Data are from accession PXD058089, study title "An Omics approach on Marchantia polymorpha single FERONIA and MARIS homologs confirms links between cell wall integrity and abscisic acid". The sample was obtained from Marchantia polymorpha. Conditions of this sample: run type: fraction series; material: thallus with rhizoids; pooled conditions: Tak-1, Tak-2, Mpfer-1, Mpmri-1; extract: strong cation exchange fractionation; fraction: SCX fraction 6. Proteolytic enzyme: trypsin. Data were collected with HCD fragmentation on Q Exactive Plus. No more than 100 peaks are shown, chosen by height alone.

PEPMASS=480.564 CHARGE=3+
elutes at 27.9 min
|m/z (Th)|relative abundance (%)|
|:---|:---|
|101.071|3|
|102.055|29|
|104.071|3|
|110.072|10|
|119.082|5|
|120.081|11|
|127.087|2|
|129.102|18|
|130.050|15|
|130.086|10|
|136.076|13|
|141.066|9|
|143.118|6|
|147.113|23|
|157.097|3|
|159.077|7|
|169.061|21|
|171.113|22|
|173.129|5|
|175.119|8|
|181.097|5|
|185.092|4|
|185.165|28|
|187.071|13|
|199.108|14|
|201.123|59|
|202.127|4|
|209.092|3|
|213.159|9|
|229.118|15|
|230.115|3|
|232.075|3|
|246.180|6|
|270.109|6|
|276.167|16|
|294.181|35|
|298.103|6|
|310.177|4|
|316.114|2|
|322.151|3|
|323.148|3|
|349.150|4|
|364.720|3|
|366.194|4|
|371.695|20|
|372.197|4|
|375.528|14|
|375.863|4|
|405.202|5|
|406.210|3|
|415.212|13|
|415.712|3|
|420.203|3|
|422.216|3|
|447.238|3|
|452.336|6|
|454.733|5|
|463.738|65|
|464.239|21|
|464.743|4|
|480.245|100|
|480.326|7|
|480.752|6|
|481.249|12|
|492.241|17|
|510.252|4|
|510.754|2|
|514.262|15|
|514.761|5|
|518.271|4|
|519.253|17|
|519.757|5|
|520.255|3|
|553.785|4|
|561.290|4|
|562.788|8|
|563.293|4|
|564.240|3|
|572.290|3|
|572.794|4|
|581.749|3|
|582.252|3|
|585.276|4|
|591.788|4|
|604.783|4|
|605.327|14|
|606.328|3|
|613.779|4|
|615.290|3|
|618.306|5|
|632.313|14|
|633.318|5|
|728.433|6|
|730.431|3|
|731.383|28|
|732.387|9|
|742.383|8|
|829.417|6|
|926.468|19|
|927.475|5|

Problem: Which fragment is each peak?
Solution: 463.738 y_8^2, 102.055 a_1, 169.061 b_2-H2O, 464.239 y_8^2 13C, 371.695 y_6^2, 926.468 y_8, 492.241 y_4, 276.167 y_2, 514.262 y_9^2, 375.528 y_10^3, 605.327 y_5, 187.071 b_2, 415.212 y_7^2, 110.072 Imm-H, 562.788 y_10^2, 742.383 y_6, 175.119 y_1, 159.077 a_2, 298.103 b_3-H2O, 829.417 y_7, 454.733 y_8-H2O^2, 618.306 y_11-H2O^2, 927.475 y_8 13C, 514.761 y_9^2 13C, 375.863 y_10^3 13C, 553.785 y_10-H2O^2, 372.197 y_6^2 13C, 563.293 y_10^2 13C, 464.743 y_8^2 13C2, 606.328 y_5 13C, 322.151 int(PSH), 415.712 y_7^2 13C, 520.255 int(PTPSH), 316.114 b_3

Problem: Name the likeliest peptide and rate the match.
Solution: EGEPTPSHLSETR (99%)
Another precursor seems to contribute: DIVNAHYK, charge 2, m/z 480.25; its peaks: 147.113 y_1, 229.118 b_2, 310.177 y_2, 447.238 y_3, 518.271 y_4, 632.313 y_5, 731.383 y_6